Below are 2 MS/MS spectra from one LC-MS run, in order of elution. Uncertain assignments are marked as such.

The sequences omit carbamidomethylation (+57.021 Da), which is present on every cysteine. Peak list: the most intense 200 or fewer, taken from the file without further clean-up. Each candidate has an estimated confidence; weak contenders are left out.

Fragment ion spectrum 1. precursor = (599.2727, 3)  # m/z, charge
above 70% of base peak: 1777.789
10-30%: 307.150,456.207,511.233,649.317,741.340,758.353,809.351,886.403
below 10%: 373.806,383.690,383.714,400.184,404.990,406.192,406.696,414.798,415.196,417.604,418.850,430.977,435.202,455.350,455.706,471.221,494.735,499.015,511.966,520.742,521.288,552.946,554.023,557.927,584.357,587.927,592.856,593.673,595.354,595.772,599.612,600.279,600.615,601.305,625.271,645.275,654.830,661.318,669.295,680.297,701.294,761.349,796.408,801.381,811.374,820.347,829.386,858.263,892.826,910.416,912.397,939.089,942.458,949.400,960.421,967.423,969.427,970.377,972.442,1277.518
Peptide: GHYLN(+0.98)ATAGTCEEMIK (confidence 40%) or GHYLN(+0.98)ATAGTCEEMLK (confidence 40%) or something unlisted (confidence 20%)
Mass alone cannot separate the I and L versions.
Ions assigned (top candidate):
649.317 → y5
809.351 → y6
910.416 → y7
455.706 → y7²⁺
967.423 → y8
758.353 → b7
829.386 → b8
415.196 → b8²⁺
886.403 → b9
949.400 → y8-H2O
811.374 → b8-H2O
406.192 → b8-H2O²⁺
435.202 → b9-NH3²⁺
969.427 → b10-H2O

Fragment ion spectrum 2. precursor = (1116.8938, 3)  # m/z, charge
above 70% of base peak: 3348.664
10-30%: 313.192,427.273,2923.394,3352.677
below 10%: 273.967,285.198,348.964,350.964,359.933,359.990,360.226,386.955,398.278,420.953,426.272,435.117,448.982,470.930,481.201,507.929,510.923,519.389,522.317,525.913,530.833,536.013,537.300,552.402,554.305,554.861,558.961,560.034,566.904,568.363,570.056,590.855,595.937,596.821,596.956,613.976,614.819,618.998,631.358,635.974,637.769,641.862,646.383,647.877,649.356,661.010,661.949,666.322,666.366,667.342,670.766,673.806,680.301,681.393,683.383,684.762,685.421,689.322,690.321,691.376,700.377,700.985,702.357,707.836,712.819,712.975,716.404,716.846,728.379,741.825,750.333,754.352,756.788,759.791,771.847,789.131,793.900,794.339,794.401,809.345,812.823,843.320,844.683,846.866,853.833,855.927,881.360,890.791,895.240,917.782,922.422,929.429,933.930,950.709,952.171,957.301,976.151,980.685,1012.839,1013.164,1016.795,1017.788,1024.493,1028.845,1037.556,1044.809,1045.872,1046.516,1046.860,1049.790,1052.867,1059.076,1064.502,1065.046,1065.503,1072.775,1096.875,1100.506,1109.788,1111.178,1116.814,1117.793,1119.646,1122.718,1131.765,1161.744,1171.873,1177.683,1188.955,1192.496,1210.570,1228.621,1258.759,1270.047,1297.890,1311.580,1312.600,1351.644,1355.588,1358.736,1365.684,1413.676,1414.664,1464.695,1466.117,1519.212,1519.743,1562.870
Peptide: NVVLPTGGDAIIAGAAAAPEEIKADAEN(+0.98)GEAGEAR (confidence 50%) or something unlisted (confidence 50%)
Ions assigned:
689.322 → y7
929.429 → y18²⁺
1064.502 → y22²⁺
1413.676 → y30²⁺
2923.394 → y31
1012.839 → y32³⁺
426.272 → b4
681.393 → b7
1037.556 → b11
1562.870 → b18
398.278 → a4
3348.664 → p
690.321 → y7 isotope

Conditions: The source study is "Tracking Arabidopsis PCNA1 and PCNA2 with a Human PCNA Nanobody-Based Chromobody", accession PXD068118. The sample was prepared from Arabidopsis thaliana. Recorded for this sample: material: flower buds; genotype: pPCNA1-PCNA1-TagRFP expressing; treatment: pull-down with RFP-Trap; extract: formaldehyde cross-linked RFP-Trap immunoprecipitate. The proteins underwent trypsin digestion. The instrument used was timsTOF Pro 2.